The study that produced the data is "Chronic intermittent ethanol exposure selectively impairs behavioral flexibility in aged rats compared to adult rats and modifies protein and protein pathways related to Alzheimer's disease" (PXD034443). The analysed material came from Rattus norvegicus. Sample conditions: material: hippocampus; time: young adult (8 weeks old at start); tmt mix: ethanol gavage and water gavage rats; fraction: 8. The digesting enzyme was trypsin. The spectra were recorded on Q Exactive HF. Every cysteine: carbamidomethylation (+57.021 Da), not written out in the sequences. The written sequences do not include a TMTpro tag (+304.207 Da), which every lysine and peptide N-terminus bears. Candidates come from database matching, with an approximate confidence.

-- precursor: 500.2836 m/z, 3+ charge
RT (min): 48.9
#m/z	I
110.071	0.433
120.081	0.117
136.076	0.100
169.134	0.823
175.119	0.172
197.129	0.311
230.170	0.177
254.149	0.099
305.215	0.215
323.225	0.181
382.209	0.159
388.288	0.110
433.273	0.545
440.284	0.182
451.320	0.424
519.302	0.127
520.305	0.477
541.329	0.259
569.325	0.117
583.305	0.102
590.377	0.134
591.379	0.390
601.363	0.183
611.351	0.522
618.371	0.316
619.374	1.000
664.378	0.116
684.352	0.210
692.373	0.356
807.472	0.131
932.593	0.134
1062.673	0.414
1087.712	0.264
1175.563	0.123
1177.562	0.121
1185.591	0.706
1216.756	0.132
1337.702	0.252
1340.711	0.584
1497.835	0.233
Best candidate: QVCPVCK
Certainty: 98%
Modified residues: only the fixed ones
Formula: C52[13C]14H113N13[15N]4O17S2
Monoisotopic mass: 1497.8293 Da
Error: -0.2 ppm
Share of listed intensity explained: 20%
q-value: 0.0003
Protein's organism: Rattus norvegicus
Precursor neutral mass: 1497.829 Da
Interpreted peaks: 433.273 is b1 | 611.351 is y2 | 451.320 is y1 | 692.373 is b3 | 305.215 is cleaved tag | 807.472 is y4 | 664.378 is a3